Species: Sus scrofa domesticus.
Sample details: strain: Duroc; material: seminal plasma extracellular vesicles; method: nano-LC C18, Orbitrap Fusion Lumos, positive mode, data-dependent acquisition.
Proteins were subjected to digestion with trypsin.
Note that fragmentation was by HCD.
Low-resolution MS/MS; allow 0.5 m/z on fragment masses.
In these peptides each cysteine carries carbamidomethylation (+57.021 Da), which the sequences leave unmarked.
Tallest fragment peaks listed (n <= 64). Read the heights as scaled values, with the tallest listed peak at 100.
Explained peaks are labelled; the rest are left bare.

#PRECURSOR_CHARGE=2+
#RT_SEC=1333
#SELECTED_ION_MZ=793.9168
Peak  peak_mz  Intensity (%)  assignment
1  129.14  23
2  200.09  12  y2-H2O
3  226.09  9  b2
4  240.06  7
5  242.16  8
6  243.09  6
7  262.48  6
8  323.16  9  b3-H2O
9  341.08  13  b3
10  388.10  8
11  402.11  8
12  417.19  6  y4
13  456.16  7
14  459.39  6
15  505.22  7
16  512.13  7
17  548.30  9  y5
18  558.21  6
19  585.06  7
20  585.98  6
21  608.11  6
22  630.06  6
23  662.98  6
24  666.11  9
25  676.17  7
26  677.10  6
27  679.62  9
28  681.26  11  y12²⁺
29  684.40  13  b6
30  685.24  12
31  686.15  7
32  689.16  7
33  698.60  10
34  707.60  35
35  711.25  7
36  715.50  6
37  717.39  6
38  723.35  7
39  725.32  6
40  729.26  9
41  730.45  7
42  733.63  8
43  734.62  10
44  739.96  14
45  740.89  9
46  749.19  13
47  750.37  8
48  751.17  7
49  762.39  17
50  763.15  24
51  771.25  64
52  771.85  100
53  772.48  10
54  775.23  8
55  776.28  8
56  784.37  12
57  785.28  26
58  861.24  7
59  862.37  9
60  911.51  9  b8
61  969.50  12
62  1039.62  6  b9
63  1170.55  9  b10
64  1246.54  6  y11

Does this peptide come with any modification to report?
Negative.

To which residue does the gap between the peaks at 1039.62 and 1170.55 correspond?
A difference of 130.93 is observed; it matches methionine (M), residue mass 131.04.

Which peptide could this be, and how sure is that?
KPDTIEVQQMKAQA (99%)